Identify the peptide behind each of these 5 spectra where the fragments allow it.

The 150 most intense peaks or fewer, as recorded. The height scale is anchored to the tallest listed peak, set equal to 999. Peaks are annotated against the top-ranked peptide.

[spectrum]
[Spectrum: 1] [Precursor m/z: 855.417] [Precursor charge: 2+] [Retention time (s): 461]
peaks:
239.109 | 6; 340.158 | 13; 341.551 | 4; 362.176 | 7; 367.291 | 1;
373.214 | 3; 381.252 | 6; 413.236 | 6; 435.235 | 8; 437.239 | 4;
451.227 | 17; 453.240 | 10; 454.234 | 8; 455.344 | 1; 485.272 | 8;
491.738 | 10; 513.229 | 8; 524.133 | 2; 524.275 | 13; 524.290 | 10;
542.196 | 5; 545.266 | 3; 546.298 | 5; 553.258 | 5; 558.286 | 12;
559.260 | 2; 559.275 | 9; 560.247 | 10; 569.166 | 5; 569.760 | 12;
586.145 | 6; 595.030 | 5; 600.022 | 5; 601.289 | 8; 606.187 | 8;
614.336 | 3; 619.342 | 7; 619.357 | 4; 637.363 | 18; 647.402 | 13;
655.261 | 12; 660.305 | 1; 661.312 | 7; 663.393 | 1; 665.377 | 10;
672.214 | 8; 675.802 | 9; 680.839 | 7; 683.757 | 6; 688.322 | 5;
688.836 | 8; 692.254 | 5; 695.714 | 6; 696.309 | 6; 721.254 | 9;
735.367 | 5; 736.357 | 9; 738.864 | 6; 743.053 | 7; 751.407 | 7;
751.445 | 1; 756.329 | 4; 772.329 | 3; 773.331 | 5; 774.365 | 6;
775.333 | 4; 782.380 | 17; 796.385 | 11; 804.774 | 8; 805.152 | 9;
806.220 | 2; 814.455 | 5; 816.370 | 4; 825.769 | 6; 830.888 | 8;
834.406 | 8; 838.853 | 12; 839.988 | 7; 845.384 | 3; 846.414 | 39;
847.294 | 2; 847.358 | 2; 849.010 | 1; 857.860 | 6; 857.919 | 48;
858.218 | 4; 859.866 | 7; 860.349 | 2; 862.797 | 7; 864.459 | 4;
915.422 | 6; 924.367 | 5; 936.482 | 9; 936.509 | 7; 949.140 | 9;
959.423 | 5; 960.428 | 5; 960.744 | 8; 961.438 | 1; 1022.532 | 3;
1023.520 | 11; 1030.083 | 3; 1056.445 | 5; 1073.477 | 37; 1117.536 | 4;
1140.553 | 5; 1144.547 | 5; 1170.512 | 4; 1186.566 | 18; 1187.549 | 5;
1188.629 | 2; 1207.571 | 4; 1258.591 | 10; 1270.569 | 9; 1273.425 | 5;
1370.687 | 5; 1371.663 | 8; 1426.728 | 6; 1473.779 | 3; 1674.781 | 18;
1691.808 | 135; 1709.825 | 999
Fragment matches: 559.260 is y4; 660.305 is y5 +T; 774.365 is y6 +N; 845.384 is y7 +A; 959.423 is y8 +N; 1073.477 is y9 +N; 1186.566 is y10 +I; 1370.687 is y12 +IA; 736.357 is y13++ +T; 239.109 is b2 +TH; 340.158 is b3 +T; 453.240 is b4 +I; 524.290 is b5 +A; 637.363 is b6 +I; 751.407 is b7 +N; 936.482 is b9 +NA; 1426.728 is b13; 782.380 is b14++ +H; 756.329 is y6-H2O; 1056.445 is y9-NH3; 796.385 is y14-NH3++; 435.235 is b4-H2O; 619.357 is b6-H2O; 846.414 is precursor-H2O++; 1709.825 is precursor; 960.428 is y8 isotope; 961.438 is y8 2nd isotope
Putative peptide: THTIAINNANTFQHQ, probability 0.90
Mods: none
Calculated mass: 1708.8281 Da
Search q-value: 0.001
Cleavage: one end was not made by the enzyme

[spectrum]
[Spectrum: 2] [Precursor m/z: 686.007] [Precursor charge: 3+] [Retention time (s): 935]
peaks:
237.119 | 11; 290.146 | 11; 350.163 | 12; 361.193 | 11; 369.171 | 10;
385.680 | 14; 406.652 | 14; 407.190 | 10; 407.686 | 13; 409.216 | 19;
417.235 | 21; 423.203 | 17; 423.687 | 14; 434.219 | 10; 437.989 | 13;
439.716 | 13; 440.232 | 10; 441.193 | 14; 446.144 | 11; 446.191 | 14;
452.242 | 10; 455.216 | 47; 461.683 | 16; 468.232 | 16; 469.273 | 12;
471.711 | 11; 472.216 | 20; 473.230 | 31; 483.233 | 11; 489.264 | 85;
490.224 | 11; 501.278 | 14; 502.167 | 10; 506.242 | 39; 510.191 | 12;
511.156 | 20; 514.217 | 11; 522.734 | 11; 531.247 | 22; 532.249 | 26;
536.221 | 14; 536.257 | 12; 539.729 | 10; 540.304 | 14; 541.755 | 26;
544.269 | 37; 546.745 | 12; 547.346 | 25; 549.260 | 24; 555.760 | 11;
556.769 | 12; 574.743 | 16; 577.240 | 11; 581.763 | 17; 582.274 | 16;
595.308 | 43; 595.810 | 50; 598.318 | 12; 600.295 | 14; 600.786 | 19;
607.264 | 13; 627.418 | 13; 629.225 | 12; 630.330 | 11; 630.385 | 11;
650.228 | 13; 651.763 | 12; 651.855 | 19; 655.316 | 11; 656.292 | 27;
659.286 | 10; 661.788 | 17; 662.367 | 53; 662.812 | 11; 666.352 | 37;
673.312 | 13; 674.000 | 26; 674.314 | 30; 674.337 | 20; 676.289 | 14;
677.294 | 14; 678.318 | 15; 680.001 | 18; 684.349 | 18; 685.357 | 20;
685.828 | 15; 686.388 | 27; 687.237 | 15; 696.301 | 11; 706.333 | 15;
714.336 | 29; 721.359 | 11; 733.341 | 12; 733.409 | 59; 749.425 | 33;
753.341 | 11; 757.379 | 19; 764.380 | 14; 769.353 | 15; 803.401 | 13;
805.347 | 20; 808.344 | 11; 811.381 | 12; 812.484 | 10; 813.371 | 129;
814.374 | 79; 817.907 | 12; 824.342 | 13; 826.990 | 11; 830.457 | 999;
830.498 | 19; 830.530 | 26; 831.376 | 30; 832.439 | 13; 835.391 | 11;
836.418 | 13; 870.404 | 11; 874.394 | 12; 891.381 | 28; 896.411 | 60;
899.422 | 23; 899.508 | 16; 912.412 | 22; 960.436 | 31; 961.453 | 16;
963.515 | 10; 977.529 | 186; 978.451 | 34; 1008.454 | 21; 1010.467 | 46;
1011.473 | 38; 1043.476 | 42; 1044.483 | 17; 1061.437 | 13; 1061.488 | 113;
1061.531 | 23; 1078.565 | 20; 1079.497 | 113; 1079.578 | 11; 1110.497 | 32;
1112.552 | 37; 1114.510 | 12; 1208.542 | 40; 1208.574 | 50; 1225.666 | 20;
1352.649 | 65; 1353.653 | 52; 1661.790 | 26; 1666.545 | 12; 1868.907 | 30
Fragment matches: 547.346 is y5; 662.367 is y6 +D; 733.409 is y7 +A; 830.457 is y8 +P; 977.529 is y9 +F; 489.264 is y9++; 1078.565 is y10 +T; 1225.666 is y11 +F; 600.295 is y17+++; 473.230 is b5; 544.269 is b6 +A; 673.312 is b7 +E; 831.376 is b9 +GT; 978.451 is b10 +F; 1079.497 is b11 +T; 1061.531 is y10-NH3; 1868.907 is y18-NH3; 369.171 is b4-NH3; 455.216 is b5-H2O; 656.292 is b7-NH3; 813.371 is b9-H2O; 960.436 is b10-H2O; 1061.488 is b11-H2O; 1208.574 is b12-H2O; 680.001 is precursor-H2O+++; 407.190 is internal GTFT; 814.374 is b9-H2O isotope
Putative peptide: GLSQSAEGTFTFPADVTTVK, probability 0.99
Mods: none
Calculated mass: 2055.0161 Da
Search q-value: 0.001
Cleavage: one end was not made by the enzyme

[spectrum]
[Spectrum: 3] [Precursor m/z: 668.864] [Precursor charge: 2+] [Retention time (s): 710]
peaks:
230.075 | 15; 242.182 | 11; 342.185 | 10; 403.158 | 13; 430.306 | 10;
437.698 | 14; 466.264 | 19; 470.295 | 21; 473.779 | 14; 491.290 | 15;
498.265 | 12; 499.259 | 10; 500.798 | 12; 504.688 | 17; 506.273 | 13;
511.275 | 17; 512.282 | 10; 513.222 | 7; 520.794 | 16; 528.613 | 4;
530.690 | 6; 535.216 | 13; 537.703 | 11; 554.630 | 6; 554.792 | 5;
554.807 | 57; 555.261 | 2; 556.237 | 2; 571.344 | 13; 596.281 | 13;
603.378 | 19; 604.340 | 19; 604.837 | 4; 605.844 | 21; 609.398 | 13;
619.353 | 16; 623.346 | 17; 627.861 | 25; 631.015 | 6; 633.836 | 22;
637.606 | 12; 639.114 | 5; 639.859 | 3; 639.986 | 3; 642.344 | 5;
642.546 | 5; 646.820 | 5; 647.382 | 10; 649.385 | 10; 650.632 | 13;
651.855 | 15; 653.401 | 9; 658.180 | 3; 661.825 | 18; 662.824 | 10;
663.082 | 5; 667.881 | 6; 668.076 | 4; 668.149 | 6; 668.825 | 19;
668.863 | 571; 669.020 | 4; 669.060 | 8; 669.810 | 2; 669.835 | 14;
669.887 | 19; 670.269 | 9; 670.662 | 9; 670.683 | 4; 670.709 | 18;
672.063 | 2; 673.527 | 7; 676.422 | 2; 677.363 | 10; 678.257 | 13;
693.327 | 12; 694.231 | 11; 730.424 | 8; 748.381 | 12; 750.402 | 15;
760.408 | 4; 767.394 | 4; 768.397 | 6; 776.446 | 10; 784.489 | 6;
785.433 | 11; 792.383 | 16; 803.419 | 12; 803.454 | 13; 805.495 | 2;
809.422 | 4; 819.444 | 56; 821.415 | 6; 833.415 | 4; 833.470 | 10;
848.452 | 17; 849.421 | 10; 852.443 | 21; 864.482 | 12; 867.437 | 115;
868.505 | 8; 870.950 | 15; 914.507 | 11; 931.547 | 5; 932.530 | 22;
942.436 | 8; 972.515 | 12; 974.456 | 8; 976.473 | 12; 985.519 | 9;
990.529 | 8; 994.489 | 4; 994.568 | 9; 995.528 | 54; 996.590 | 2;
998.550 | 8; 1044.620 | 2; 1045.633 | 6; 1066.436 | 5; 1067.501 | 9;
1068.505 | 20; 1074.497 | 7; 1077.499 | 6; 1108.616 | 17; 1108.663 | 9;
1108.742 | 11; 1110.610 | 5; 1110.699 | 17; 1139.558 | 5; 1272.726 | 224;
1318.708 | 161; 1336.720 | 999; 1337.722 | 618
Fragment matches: 619.353 is y4; 867.437 is y6 +TM[+15.9949]; 995.528 is y7 +K; 498.265 is y7++; 1108.616 is y8 +L; 554.807 is y8++; 604.340 is y9++ +V; 470.295 is b4; 571.344 is b5 +T; 849.421 is y6-H2O; 1044.620 is y8-CH4SO; 668.863 is precursor++; 1336.720 is precursor; 604.837 is y9++ isotope; 1337.722 is precursor isotope
Putative peptide: EVLKTM[+15.9949]W[+31.9898]LLR, probability 0.35

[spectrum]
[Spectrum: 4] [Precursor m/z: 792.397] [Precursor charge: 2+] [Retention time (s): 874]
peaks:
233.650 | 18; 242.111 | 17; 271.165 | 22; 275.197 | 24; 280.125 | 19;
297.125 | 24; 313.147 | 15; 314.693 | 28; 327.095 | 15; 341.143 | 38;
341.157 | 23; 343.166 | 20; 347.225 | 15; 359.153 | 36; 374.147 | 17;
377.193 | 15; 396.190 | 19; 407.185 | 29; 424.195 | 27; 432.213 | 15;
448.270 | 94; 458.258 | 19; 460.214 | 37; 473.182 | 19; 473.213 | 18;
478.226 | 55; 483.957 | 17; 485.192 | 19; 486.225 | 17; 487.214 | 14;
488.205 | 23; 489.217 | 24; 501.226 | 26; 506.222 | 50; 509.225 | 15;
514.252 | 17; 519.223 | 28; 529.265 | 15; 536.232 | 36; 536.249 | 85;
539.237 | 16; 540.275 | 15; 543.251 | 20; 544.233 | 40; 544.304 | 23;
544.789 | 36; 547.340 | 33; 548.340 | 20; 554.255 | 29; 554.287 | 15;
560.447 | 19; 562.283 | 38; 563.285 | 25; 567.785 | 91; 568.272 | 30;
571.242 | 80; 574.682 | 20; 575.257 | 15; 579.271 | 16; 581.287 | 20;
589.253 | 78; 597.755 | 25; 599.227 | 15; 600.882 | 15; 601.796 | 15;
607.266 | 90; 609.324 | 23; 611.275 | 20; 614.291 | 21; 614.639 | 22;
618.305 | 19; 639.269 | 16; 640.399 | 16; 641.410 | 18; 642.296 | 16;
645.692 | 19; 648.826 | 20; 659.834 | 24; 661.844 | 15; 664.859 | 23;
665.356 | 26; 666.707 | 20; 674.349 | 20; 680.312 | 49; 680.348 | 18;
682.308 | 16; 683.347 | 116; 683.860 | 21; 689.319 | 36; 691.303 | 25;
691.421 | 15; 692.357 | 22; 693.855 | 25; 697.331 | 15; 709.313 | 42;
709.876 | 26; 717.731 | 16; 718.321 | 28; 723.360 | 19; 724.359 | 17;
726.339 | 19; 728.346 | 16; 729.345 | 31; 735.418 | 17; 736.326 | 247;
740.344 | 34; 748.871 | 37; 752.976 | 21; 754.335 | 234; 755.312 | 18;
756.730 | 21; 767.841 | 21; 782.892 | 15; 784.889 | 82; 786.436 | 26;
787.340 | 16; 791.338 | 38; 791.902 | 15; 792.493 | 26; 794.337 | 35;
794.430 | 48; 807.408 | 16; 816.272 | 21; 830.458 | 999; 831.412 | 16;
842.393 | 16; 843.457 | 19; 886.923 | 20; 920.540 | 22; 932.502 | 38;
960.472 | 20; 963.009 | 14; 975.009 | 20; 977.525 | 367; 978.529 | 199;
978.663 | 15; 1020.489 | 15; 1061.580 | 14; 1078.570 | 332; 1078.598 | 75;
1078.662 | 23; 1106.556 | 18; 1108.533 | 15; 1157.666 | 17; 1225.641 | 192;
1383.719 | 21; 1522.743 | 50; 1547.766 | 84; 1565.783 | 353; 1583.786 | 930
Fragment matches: 347.225 is y3 +TVK; 448.270 is y4 +T; 547.340 is y5 +V; 830.458 is y8 +PAD; 977.525 is y9 +F; 1078.570 is y10 +T; 1225.641 is y11 +F; 1383.719 is y13 +GT; 692.357 is y13++; 359.153 is b4; 506.222 is b5 +F; 607.266 is b6 +T; 754.335 is b7 +F; 683.347 is y13-H2O++; 341.143 is b4-H2O; 488.205 is b5-H2O; 589.253 is b6-H2O; 736.326 is b7-H2O; 478.226 is a5; 579.271 is a6; 726.339 is a7; 1583.786 is precursor; 396.190 is internal FTF; 548.340 is y5 isotope; 978.529 is y9 isotope
Putative peptide: AEGTFTFPADVTTVK, probability 0.99
Mods: none
Calculated mass: 1582.7879 Da
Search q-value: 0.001
Cleavage: one end was not made by the enzyme

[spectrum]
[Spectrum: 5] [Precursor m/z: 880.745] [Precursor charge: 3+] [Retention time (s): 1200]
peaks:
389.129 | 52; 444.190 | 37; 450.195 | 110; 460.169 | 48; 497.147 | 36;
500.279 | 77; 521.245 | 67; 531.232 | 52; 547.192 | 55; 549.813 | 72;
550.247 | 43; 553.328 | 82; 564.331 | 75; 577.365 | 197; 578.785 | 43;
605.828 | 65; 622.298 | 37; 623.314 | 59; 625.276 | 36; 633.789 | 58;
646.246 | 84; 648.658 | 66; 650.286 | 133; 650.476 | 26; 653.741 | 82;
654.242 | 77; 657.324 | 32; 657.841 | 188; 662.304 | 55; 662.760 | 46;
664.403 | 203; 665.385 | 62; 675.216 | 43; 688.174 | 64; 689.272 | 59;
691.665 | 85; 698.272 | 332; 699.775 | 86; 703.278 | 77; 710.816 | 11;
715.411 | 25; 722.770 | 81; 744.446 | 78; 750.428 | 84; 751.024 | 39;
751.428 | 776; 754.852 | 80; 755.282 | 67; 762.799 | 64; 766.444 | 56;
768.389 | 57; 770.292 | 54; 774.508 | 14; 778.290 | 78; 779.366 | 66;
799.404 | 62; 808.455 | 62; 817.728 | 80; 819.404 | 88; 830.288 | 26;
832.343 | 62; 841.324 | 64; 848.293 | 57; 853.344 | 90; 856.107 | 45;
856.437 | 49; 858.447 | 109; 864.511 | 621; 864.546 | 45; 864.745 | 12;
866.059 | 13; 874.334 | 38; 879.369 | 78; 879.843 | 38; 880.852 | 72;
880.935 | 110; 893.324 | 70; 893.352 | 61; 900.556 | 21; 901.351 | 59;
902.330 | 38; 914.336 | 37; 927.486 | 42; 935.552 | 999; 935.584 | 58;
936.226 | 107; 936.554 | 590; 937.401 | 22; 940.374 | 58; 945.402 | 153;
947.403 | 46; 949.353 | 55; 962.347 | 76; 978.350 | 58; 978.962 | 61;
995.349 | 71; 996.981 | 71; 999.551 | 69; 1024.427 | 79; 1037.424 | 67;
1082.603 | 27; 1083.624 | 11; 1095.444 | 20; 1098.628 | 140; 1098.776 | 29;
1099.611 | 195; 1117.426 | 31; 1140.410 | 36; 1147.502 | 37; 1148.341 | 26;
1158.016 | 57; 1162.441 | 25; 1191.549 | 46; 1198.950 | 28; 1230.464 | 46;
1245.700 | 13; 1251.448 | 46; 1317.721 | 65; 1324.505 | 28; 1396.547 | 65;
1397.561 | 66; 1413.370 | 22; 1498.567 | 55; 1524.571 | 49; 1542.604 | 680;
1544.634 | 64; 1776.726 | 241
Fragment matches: 577.365 is y5; 664.403 is y6 +S; 751.428 is y7 +S; 864.511 is y8 +I; 935.552 is y9 +A; 1098.628 is y10 +Y; 549.813 is y10++; 1245.700 is y11 +F; 650.286 is b5; 1037.424 is b9; 1324.505 is b12 +N[+0.9840]GD; 1542.604 is b14 +AF; 1776.726 is b16 +YA; 531.232 is b4-H2O; 1524.571 is b14-H2O; 622.298 is a5; 389.129 is internal N[+0.9840]GTN[+0.9840]; 936.554 is y9 isotope
Putative peptide: FQSWTNN[+0.9840]GTN[+0.9840]GDAFYAISSFVIAK, probability 0.75; alternatively FQSWTN[+0.9840]NGTN[+0.9840]GDAFYAISSFVIAK, probability 0.10

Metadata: The peptides result from digestion with trypsin. The mass spectrometer used was timsTOF Pro, with CID as the fragmentation method.